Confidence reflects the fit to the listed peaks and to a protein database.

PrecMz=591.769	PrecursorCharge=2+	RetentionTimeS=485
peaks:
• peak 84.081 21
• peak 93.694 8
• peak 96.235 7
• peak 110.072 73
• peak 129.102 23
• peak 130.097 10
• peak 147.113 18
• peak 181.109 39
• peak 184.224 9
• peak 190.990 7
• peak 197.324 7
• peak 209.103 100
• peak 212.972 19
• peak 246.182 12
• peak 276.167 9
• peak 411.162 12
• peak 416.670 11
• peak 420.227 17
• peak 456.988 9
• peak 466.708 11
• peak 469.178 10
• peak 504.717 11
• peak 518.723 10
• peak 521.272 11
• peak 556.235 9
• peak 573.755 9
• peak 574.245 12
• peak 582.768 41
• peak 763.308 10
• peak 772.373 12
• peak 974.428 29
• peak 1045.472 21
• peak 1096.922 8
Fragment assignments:
147.113	y1
246.182	y2
420.227	y3
521.272	y4
772.373	y6
974.428	y8
1045.472	y9
209.103	b2
411.162	b4
763.308	b7
469.178	b8²⁺
518.723	b9²⁺
129.102	y1-H2O
181.109	a2
582.768	p-H2O²⁺
84.081	imm(K-NH3)
110.072	imm(H)
Rank 1: HASDNHTC[Propionamide]VK
Assignment confidence: confident
Formula: C47H75N17O17S
Monoisotopic mass: 1181.5248 Da
Matched intensity: 75%
Organism: Bos taurus
Order not shown by the fragments: S3-D4, N5-H6

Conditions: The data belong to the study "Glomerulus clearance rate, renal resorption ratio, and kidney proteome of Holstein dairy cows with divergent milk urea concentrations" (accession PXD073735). Sampled organism(s): Bos taurus. Sample details: strain: German Holstein; material: kidney cortex and medulla; medium: total mixed ration, 15% crude protein. Digestion of the proteins employed trypsin. Instrument used: Q Exactive HF.